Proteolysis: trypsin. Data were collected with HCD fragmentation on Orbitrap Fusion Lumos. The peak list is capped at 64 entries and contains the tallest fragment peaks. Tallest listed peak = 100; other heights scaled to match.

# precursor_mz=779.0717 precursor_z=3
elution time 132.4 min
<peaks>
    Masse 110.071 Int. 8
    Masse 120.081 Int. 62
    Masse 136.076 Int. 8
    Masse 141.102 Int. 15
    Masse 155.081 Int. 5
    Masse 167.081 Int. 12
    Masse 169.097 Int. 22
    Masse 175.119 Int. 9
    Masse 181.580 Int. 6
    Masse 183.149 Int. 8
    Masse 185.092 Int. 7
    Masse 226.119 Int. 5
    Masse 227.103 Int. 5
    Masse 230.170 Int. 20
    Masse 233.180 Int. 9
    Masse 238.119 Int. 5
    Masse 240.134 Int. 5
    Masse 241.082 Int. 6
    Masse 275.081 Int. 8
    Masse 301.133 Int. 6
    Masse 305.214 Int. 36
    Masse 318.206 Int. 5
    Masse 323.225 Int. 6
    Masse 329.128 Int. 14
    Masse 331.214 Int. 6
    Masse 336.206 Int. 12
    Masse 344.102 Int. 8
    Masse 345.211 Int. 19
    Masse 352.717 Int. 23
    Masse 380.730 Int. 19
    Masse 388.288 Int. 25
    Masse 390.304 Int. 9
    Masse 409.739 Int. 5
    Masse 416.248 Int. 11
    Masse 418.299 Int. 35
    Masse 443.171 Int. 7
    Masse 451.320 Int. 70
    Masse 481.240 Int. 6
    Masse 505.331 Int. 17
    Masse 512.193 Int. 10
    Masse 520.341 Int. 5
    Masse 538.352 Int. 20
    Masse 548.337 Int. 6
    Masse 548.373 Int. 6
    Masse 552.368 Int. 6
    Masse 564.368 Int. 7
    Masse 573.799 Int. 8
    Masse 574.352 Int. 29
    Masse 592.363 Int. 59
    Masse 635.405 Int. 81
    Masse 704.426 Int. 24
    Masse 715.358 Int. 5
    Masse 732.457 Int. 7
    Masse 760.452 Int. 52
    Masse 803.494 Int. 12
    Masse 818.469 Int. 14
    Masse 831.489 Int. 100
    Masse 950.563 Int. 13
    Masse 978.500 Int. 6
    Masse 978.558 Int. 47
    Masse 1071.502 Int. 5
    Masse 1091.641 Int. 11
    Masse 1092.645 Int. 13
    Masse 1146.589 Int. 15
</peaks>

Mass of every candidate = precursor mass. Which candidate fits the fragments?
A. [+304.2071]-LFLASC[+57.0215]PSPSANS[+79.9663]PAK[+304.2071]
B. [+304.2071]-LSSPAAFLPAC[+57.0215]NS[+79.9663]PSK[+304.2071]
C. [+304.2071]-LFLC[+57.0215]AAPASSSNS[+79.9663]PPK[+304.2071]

B, which is [+304.2071]-LSSPAAFLPAC[+57.0215]NS[+79.9663]PSK[+304.2071].

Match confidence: 0.99
Peak annotations:
- 120.081: imm F
- 141.102: PA-CO internal
- 167.081: SP-H2O internal
- 169.097: PA internal
- 185.092: SP internal
- 240.134: PAA internal
- 275.081: C[+57.0215]N internal
- 305.214: tag ion
- 318.206: y3 2+
- 329.128: PAC[+57.0215] internal
- 352.717: y4-H3PO4 2+
- 390.304: a1
- 409.739: y5-H3PO4 2+
- 418.299: b1
- 443.171: PAC[+57.0215]N internal
- 451.320: y1
- 505.331: b2
- 520.341: y2-H2O
- 538.352: y2
- 564.368: a3
- 573.799: y8-H3PO4 2+
- 574.352: b3-H2O
- 592.363: b3
- 635.405: y3
- 704.426: y4-H3PO4
- 732.457: a5
- 760.452: b5
- 803.494: a6
- 818.469: y5-H3PO4
- 831.489: b6
- 950.563: a7
- 978.500: y6-H3PO4
- 978.558: b7
- 1091.641: b8
- 1092.645: b8 13C
- 1146.589: y8-H3PO4